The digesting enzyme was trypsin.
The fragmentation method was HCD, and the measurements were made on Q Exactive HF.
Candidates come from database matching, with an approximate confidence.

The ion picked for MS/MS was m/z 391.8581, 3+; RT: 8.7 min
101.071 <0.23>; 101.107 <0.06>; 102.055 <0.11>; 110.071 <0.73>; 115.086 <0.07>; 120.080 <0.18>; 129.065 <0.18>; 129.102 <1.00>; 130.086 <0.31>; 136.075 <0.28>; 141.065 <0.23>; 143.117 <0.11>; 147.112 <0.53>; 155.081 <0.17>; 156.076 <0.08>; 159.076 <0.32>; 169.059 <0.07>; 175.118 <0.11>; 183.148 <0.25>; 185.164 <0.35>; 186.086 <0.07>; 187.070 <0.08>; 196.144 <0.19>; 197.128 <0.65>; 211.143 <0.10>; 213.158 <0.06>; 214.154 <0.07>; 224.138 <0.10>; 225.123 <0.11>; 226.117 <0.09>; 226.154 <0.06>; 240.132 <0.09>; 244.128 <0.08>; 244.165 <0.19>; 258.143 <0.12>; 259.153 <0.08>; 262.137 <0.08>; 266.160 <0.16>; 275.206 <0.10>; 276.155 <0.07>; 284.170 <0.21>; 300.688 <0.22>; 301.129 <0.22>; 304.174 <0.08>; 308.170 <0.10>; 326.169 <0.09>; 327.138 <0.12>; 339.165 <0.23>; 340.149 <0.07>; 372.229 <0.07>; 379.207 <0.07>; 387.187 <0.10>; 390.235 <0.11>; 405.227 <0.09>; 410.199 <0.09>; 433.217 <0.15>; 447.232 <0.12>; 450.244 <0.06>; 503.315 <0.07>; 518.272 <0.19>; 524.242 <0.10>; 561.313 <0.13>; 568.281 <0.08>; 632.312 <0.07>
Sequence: QLDANNAYHK
Confidence: 99%
Mods: none; Precursor error: -4.2 ppm; Matched intensity: 43%; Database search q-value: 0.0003
Identified fragments:
y1: 147.112
y2: 284.170
y3: 447.232
y4: 518.272
y5: 632.312
y1-H2O: 129.102
y1-NH3: 130.086
y2-H2O: 266.160
b2-H2O: 224.138
b2-NH3: 225.123
b3-H2O: 339.165
b3-NH3: 340.149
b4-H2O: 410.199
b5-H2O: 524.242
a1: 101.071
a2: 214.154
immonium K: 101.107
immonium H: 110.071
immonium Y: 136.075